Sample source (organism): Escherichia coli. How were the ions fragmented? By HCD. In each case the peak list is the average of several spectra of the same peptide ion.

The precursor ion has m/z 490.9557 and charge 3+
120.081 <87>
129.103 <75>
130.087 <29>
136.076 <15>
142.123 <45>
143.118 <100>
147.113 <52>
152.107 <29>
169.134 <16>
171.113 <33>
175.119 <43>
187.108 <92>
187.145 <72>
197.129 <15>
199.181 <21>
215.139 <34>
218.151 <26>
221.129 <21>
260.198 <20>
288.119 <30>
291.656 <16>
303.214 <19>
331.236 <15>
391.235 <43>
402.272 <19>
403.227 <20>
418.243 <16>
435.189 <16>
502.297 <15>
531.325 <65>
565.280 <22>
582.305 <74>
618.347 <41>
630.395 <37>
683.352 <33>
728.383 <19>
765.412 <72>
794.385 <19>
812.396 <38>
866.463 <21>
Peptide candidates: {"LLKEDEIVIDRK": 0.99}
Chemical formula: C65H115N17O21
Calculated monoisotopic mass: 1469.8453 Da
Bonds covered: 6 of 11
Residues the ladder does not order: L1-E6
Interpreted peaks: 147.113 [y1] | 303.214 [y2] | 418.243 [y3] | 531.325 [y4] | 630.395 [y5] | 728.383 [b6] | 129.103 [y1-H2O] | 130.087 [y1-NH3] | 169.134 [b3-H2O(2+)] | 199.181 [a2]